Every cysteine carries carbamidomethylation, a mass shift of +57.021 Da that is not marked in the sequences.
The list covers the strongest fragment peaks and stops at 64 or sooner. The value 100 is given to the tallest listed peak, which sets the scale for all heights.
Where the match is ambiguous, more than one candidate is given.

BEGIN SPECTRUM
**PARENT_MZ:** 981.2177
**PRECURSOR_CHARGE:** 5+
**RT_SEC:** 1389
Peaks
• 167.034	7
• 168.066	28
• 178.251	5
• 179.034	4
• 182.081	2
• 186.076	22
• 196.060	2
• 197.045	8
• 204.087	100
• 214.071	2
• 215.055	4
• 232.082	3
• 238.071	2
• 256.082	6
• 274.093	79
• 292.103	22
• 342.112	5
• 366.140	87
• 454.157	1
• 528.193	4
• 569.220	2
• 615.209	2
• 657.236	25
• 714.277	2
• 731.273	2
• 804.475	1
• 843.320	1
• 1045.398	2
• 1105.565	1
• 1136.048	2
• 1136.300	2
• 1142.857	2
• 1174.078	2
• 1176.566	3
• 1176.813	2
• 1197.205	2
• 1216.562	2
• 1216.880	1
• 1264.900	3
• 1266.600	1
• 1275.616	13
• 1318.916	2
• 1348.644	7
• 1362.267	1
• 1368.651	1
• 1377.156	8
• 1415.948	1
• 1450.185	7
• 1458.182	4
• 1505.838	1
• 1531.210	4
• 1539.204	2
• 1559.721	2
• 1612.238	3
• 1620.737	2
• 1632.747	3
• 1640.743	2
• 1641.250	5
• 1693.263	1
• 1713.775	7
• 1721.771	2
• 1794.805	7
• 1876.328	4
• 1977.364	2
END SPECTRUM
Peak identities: 182.08 = y1 | 342.11 = y2 | 615.21 = y5 | 714.28 = y6 | 843.32 = y7 | 1045.40 = y9 | 804.48 = b8 | 168.07 = HexNAc-2H2O oxonium | 186.08 = HexNAc-H2O oxonium | 204.09 = HexNAc oxonium | 274.09 = NeuAc-H2O oxonium | 292.10 = NeuAc oxonium | 366.14 = HexHexNAc oxonium | 528.19 = Hex2HexNAc oxonium | 657.24 = HexHexNAcNeuAc oxonium | 1174.08 = Y0(2+) | 1275.62 = Y1(2+) | 1348.64 = Y1+Fuc(2+) | 1377.16 = Y2(2+) | 1450.19 = Y2+Fuc(2+) | 1458.18 = Y3(2+) | 1539.20 = Y4(2+)
Candidates, best first: {"LAGKPTHVN(HexNAc5Hex5Fuc1NeuAc2)VSVVMAEVDGTCY with an M+1 precursor": "strong, 90%"}
Modifications: an N-glycan of composition HexNAc5Hex5Fuc1NeuAc2 on N9; Molecular formula: C199H322N34O103S2; Monoisotopic mass: 4900.0445 Da; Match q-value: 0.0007; Source protein: Isoform 1 of Immunoglobulin heavy constant alpha 1 (IGHA1, P01876-1); Position in protein: 332-353; Protein's organism: Homo sapiens; Measured neutral mass: 4901.052 Da (M+1 peak)

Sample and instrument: Derived from Homo sapiens. Sample conditions: material: blood plasma IgG; clinical group: healthy control. The digest was prepared with trypsin. For these measurements the instrument was Orbitrap Fusion Lumos and fragmentation was done by HCD.